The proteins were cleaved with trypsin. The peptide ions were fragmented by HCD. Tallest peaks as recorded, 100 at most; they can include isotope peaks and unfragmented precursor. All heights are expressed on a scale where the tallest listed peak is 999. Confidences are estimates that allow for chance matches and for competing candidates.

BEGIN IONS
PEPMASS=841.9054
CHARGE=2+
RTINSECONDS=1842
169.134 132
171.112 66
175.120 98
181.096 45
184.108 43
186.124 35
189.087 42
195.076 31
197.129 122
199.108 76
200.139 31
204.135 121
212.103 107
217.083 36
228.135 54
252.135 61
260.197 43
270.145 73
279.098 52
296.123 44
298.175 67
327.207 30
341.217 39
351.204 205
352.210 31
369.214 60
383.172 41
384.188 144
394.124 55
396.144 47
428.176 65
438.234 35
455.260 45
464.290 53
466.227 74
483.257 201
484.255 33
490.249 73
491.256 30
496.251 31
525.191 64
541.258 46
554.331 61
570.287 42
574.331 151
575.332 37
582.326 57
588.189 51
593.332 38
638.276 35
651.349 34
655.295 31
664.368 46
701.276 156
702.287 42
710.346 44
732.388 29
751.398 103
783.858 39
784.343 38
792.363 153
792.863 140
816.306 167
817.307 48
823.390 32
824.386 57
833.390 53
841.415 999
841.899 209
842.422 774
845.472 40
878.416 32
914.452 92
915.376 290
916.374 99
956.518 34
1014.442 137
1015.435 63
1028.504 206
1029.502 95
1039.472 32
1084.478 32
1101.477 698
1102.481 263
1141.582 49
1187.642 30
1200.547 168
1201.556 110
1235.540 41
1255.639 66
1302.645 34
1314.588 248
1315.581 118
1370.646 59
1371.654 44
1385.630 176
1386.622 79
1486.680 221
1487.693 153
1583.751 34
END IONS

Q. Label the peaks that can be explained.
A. 204.135 (y(2)) | 351.204 (y(3)) | 464.290 (y(4)) | 593.332 (y(5)) | 664.368 (y(6)) | 751.398 (y(7)) | 914.452 (y(8)) | 1028.504 (y(9)) | 1141.582 (y(10)) | 1255.639 (y(11)) | 1370.646 (y(12)) | 212.103 (b(2)) | 428.176 (b(4)) | 655.295 (b(6)) | 186.124 (y(2)-H2O) | 195.076 (b(2)-NH3) | 296.123 (b(3)-NH3) | 525.191 (b(5)-NH3) | 638.276 (b(6)-NH3) | 915.376 (b(8)-NH3) | 1314.588 (b(12)-H2O) | 184.108 (a(2)) | 833.390 (parent-NH3^2) | 841.899 (parent^2) | 541.258 (int(PTDNI)) | 352.210 (y(3) 13C) | 916.374 (b(8)-NH3 13C) | 1029.502 (y(9) 13C) | 1315.581 (b(12)-H2O 13C) | 1371.654 (y(12) 13C)

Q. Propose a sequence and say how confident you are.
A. NPTDNINYSAEIFGK
Assignment confidence: 99%

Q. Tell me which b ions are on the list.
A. b2, b4 and b6.

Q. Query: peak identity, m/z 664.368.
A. Peak m/z 664.368 -> y(6): the last 6 residues (AEIFGK), charge 1+.

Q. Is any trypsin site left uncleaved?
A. Missed sites: 0.